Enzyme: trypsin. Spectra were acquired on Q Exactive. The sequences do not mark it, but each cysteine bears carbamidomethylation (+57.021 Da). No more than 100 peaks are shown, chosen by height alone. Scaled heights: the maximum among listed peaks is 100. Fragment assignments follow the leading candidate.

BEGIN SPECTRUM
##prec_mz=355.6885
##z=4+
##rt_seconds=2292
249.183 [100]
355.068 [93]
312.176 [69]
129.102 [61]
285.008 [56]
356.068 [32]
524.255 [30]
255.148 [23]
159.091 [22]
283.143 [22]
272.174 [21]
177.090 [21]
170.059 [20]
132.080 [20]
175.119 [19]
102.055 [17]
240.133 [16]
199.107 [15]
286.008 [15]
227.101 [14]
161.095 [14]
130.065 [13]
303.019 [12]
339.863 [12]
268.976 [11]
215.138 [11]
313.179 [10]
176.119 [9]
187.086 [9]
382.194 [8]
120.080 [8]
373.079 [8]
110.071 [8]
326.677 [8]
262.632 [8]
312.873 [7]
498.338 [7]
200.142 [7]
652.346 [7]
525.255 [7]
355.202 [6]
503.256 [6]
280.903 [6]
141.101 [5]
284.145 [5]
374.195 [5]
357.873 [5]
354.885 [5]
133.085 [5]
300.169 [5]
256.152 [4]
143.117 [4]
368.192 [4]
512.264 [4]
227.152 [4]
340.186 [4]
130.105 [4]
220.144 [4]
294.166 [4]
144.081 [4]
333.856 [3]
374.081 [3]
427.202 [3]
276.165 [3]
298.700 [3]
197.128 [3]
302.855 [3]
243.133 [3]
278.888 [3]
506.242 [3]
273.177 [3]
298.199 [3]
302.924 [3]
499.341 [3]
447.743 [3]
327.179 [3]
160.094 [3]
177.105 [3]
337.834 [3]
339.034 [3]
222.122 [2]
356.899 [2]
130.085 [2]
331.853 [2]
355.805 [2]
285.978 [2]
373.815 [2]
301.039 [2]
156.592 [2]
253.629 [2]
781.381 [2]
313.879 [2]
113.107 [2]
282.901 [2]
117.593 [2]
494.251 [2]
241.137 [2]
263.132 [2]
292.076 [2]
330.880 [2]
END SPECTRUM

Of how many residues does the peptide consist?
The peptide has 11 residues.

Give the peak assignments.
175.119 y1
312.176 y2
156.592 y2^2+
427.202 y3
524.255 y4
262.632 y4^2+
652.346 y5
326.677 y5^2+
781.381 y6
447.743 y7^2+
512.264 y8^2+
374.195 y9^3+
300.169 b2
294.166 y2-18
506.242 y4-18
253.629 y4-18^2+
382.194 y6-18^2+
503.256 y8-18^2+
272.174 a2
340.186 internal IPE
102.055 imm. E
110.071 imm. H
159.091 imm. W
160.094 imm. W 13C
263.132 y4^2+ 13C
273.177 a2 13C
313.179 y2 13C
327.179 y5^2+ 13C
525.255 y4 13C

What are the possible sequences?
WIPELEKPDHR (0.99)

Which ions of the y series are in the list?
y1, y2, y3, y4, y5, y6, y7, y8 and y9.

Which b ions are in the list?
b2.